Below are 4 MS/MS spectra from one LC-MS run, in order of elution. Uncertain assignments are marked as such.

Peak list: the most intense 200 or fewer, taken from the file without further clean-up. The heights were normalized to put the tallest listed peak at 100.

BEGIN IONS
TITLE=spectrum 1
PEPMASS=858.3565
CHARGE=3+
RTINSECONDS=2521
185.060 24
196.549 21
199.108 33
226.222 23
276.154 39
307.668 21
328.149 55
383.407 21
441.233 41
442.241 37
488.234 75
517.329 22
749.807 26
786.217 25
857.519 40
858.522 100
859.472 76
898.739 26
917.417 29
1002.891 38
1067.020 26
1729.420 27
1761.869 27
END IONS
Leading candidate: TPELEGPDEDEEDEAGEKDPDEK
Confidence: 0.90
Other possibilities: -
Monoisotopic mass: 2572.0460 Da
Bonds covered: 6 of 22
Fragment assignments: 276.154 y2, 488.234 y4, 917.417 y8, 199.108 b2, 328.149 b3, 441.233 b4

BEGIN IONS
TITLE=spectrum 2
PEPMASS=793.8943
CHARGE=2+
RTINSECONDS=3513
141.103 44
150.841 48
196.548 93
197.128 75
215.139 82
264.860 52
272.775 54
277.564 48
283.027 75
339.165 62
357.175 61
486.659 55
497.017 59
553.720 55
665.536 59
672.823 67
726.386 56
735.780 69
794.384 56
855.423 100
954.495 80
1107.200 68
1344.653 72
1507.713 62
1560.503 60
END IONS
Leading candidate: ELNFEVETHNNLK
Confidence: 0.90
Other possibilities: -
Monoisotopic mass: 1585.7736 Da
Bonds covered: 5 of 12
Fragment assignments: 726.386 y6, 855.423 y7, 954.495 y8, 1344.653 y11, 672.823 y11++, 357.175 b3, 339.165 b3-H2O, 215.139 a2

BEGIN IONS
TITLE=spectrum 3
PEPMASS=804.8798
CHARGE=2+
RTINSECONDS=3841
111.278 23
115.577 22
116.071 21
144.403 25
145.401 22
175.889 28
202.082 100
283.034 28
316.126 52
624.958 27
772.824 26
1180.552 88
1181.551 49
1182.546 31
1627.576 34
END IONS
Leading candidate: NSNLPEFGDSVSAGSK
Confidence: 0.60
Other possibilities: -
Fragment assignments: 1180.552 y12, 202.082 b2, 316.126 b3, 1181.551 y12 isotope, 1182.546 y12 2nd isotope

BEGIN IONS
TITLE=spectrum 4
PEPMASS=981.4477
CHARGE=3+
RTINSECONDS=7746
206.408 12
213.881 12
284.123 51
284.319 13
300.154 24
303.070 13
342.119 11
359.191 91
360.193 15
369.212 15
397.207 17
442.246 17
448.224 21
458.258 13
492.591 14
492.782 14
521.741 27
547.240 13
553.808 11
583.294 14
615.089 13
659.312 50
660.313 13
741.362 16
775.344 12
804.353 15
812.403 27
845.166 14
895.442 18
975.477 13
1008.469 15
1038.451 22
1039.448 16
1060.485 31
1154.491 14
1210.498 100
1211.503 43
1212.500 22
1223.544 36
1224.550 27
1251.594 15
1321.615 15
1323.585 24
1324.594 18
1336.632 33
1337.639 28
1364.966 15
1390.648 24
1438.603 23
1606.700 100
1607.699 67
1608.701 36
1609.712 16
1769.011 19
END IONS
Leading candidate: AFVHQSAATM(ox)YLPADIGDYTDFYSSR
Confidence: 0.90
Other possibilities: -
Monoisotopic mass: 2941.3229 Da
Bonds covered: 11 of 25
Fragment assignments: 659.312 y5, 1038.451 y8, 1210.498 y10, 1323.585 y11, 1438.603 y12, 1606.700 y14, 583.294 b5, 741.362 b7, 812.403 b8, 1060.485 b10, 1223.544 b11, 1336.632 b12, 448.224 b9-H2O++, 521.741 b10-H2O++, 284.123 internal-PAD, 300.154 internal-ADI, 397.207 internal-LPAD, 660.313 y5 isotope, 1039.448 y8 isotope, 1211.503 y10 isotope, 1212.500 y10 2nd isotope, 1224.550 b11 isotope, 1324.594 y11 isotope, 1337.639 b12 isotope, 1607.699 y14 isotope, 1608.701 y14 2nd isotope, 1609.712 y14 3rd isotope

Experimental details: Biological source: Sparus aurata. Label-free shotgun proteomics of gilthead seabream liver to characterise the hepatic stress response. Three separate trials (overcrowding, repeated net handling with air exposure, and hypoxia) each compared a control group with a challenged group in triplicate tanks, with two fish sampled per tank. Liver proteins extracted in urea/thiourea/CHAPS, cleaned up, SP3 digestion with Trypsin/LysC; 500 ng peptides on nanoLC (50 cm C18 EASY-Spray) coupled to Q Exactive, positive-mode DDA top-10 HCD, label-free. Sample conditions: material: liver; trial: overcrowding; time: 54 days. Enzyme: trypsin. The mass spectrometer used for acquisition was Q Exactive.